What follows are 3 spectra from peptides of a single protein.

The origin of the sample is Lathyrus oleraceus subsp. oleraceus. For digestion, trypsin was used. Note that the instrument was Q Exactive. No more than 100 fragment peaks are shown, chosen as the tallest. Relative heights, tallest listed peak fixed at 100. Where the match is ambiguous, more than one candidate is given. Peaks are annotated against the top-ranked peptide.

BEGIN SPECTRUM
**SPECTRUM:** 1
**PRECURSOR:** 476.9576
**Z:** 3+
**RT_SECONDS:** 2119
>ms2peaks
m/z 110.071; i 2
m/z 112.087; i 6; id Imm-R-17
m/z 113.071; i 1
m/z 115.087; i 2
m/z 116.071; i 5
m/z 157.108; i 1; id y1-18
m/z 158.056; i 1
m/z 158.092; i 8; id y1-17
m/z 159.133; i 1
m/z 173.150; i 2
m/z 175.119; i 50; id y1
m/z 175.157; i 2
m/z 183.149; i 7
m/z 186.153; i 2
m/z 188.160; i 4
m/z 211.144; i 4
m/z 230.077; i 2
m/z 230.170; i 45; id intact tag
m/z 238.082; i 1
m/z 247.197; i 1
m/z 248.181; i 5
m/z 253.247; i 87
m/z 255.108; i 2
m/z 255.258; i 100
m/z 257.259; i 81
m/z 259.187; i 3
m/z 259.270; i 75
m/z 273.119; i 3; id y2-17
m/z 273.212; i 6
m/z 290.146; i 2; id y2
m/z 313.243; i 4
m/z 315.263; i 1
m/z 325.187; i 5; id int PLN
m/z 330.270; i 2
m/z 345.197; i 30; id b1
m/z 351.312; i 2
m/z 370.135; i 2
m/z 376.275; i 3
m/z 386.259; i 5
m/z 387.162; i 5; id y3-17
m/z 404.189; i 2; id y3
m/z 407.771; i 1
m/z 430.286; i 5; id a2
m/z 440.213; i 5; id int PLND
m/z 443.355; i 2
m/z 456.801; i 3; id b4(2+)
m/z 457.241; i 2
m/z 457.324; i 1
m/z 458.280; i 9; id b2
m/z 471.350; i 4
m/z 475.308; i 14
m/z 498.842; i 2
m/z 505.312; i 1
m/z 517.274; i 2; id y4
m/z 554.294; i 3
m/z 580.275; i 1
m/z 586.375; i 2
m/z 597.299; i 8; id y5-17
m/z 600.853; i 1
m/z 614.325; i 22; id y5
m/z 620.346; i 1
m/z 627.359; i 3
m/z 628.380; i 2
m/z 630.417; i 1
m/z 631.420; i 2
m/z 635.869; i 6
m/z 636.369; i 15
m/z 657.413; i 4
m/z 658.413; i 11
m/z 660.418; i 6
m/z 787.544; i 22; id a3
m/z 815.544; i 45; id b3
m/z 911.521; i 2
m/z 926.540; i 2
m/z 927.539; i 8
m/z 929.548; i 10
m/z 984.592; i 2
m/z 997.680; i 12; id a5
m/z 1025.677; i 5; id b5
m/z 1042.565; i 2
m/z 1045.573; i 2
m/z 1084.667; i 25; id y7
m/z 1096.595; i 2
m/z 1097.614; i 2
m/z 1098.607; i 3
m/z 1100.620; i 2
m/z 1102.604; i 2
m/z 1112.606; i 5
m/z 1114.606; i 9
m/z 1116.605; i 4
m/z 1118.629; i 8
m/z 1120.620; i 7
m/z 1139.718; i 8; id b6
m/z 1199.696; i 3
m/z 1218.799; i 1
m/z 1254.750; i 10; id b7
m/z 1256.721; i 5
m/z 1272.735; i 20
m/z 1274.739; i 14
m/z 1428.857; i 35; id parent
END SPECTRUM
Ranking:
* [TMT6plex]-DLK[TMT6plex]PLNDR (high, 99%)

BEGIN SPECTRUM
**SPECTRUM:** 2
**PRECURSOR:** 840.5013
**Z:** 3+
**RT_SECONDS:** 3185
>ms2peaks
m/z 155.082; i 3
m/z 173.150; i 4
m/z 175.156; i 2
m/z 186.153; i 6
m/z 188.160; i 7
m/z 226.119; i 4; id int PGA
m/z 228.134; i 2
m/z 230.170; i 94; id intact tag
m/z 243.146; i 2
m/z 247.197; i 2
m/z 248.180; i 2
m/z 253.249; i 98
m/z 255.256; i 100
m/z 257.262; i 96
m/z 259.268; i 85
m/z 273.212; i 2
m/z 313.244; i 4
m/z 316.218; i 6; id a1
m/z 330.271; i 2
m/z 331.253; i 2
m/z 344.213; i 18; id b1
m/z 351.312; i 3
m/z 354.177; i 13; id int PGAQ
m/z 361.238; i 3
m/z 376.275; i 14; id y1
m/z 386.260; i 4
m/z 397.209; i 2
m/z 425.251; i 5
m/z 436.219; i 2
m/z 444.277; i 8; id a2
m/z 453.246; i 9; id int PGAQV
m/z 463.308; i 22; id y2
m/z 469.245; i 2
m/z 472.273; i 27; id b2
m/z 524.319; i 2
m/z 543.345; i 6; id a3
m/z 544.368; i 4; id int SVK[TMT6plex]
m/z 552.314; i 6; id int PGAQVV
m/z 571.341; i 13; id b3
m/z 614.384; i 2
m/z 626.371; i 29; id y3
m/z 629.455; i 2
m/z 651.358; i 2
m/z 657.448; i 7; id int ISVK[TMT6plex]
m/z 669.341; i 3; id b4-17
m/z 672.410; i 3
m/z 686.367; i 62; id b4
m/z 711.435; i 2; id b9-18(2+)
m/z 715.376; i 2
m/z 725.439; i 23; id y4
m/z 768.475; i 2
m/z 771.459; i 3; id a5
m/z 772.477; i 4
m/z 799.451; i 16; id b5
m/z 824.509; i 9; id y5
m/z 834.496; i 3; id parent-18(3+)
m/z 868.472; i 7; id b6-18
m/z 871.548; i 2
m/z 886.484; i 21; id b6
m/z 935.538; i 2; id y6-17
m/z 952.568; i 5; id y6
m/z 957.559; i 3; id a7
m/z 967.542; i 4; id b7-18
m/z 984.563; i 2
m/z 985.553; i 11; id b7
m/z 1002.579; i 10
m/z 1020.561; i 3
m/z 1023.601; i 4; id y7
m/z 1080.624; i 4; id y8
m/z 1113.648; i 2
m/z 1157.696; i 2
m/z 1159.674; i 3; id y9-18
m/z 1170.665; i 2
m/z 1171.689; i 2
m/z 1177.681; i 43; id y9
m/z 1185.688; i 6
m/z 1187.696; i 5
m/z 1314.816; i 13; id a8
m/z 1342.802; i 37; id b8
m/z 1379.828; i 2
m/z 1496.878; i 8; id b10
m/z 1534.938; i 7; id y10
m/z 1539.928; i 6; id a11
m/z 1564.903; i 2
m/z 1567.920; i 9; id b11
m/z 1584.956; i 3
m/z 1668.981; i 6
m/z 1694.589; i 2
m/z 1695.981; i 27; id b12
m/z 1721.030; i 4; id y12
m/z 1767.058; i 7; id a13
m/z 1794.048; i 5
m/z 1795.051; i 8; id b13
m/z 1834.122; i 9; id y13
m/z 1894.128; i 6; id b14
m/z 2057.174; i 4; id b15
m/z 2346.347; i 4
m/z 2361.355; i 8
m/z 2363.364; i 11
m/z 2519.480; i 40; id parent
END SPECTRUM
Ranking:
* [TMT6plex]-NQVDISVK[TMT6plex]PGAQVVYSK[TMT6plex] (high, 99%)

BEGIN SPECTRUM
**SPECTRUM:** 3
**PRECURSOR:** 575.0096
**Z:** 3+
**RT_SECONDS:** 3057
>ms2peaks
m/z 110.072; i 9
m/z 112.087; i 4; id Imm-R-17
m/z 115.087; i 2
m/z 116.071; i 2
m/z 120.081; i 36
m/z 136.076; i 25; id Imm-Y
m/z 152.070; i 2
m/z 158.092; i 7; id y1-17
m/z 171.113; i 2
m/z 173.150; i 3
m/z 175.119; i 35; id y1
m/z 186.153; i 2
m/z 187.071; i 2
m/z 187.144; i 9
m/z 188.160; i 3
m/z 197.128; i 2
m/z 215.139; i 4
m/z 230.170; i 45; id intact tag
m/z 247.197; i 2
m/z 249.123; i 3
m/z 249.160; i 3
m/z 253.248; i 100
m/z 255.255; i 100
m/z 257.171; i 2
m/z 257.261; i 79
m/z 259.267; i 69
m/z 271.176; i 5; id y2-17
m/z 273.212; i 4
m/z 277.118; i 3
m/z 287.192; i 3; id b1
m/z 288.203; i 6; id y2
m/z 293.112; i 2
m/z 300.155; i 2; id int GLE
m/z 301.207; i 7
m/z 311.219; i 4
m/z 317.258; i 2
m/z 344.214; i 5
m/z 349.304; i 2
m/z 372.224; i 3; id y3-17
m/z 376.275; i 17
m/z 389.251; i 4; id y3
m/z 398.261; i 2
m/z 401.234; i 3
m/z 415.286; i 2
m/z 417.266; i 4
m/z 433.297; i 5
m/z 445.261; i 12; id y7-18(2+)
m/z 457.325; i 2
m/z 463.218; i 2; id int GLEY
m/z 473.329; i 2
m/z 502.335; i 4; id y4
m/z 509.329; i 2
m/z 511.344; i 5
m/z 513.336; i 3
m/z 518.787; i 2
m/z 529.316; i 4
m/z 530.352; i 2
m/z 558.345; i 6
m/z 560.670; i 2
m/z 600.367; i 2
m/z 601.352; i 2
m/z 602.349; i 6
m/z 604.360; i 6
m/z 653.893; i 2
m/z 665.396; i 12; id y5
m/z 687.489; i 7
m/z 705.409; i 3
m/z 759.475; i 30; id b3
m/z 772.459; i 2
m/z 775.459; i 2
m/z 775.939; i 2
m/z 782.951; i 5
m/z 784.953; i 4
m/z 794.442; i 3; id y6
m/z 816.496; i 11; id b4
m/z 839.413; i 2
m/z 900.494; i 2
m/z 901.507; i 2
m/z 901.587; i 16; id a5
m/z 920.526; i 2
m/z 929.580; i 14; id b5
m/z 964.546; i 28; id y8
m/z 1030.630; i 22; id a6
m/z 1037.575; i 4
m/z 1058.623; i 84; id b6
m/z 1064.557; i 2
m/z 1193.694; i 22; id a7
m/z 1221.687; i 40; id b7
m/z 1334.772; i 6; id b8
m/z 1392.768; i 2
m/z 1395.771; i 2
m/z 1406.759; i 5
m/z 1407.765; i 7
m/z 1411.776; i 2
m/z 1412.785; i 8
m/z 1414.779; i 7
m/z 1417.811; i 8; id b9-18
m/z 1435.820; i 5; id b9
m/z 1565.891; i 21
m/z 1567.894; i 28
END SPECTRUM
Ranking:
* [TMT6plex]-GK[TMT6plex]DGLEYITLR (high, 99%)

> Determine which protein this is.
20 kDa chaperonin, chloroplastic (KIW84_013778, A0A9D5GY82, Pisum sativum).

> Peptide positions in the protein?
NQVDISVKPGAQVVYSK (112-128), DLKPLNDR (160-167), GKDGLEYITLR (235-245).

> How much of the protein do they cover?
Sequence coverage: 36/254 residues, 14%.